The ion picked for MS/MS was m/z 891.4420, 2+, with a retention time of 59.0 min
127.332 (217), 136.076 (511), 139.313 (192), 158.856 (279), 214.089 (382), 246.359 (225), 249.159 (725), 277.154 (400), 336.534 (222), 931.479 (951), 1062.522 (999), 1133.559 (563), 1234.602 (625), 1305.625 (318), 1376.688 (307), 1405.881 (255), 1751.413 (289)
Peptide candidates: {"YIEAATAMGQITEVER": "90%"}
Modified residues: none
Monoisotopic mass: 1780.8665 Da
Mass error: +1.6 ppm
Backbone bonds with an ion: 7 of 15
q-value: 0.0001
Protein match: Clathrin heavy chain (ASPBRDRAFT_75887, A0A1L9UI58)
Protein positions: 735-750
Measured neutral mass: 1780.869 Da
Explained peaks: 136.08 -> immonium Y; 249.16 -> a2; 277.15 -> b2; 931.48 -> y8; 1062.52 -> y9; 1133.56 -> y10; 1234.60 -> y11; 1305.63 -> y12; 1376.69 -> y13

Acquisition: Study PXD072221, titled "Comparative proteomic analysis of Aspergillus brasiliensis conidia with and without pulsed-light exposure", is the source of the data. The sample comes from Aspergillus brasiliensis CBS 101740. Recorded for this sample: strain: CBS 101740; material: conidia; treatment: untreated control; dose: 0 J/cm2. The peptides come from proteins digested with trypsin. Instrument of acquisition: Q Exactive HF.